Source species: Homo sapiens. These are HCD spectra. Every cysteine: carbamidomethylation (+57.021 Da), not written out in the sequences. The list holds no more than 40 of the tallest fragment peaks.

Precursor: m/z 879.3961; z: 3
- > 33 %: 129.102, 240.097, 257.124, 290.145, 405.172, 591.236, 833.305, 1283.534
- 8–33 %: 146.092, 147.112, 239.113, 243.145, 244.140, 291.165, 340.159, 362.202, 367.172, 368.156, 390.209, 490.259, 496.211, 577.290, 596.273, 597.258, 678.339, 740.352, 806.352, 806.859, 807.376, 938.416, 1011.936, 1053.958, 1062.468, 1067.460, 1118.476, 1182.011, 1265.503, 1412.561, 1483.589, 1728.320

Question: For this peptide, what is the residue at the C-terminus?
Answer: The residue is lysine (K).

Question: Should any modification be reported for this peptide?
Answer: No, none.

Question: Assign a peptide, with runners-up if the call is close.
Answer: QQQQTPAENKAESEEMETSQAGSK
Match confidence: very strong, 99%

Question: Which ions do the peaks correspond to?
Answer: 257.12 is b_2; 240.10 is b_2-NH3; 129.10 is y_1-H2O; 1283.53 is y_12; 678.34 is y_7; 1011.94 is y_19^2; 807.38 is y_8; 368.16 is b_3-NH3; 1412.56 is y_13; 597.26 is b_5-NH3; 938.42 is y_9; 362.20 is y_4; 291.17 is y_3; 1483.59 is y_14; 577.29 is y_6; 596.27 is b_5-H2O; 367.17 is b_3-H2O; 1182.01 is y_22-NH3^2; 239.11 is b_2-H2O; 806.86 is y_15^2 M+1; 490.26 is y_5; 1053.96 is y_20-NH3^2; 243.15 is int NK; 806.35 is y_15^2; 1062.47 is y_20^2; 1067.46 is y_10; 147.11 is y_1; 496.21 is b_4-NH3